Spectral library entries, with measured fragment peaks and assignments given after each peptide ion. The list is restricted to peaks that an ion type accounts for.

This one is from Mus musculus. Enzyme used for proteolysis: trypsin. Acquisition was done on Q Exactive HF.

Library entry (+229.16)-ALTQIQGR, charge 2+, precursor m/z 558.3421
MZ 101.072, rel 16, ion imm(Q);
MZ 112.087, rel 13, ion imm(R-NH3);
MZ 157.109, rel 2, ion y(1)-H2O;
MZ 158.093, rel 20, ion y(1)-NH3;
MZ 175.119, rel 48, ion y(1);
MZ 215.114, rel 3, ion y(2)-NH3;
MZ 230.170, rel 100, ion cleaved tag;
MZ 232.141, rel 6, ion y(2);
MZ 273.213, rel 19, ion a(1);
MZ 301.207, rel 23, ion b(1);
MZ 325.188, rel 6, ion int LTQ-H2O;
MZ 343.172, rel 5, ion y(3)-NH3;
MZ 343.198, rel 4, ion int LTQ;
MZ 360.199, rel 4, ion y(3);
MZ 386.295, rel 4, ion a(2);
MZ 414.292, rel 15, ion b(2);
MZ 473.286, rel 3, ion y(4);
MZ 497.329, rel 10, ion b(3)-H2O;
MZ 515.340, rel 17, ion b(3);
MZ 601.341, rel 3, ion y(5);
MZ 625.389, rel 6, ion b(4)-H2O;
MZ 643.398, rel 34, ion b(4);
MZ 702.391, rel 8, ion y(6);
MZ 728.490, rel 2, ion a(5);
MZ 756.481, rel 8, ion b(5);
MZ 815.476, rel 7, ion y(7);
MZ 884.539, rel 2, ion b(6)
How sure: 0.99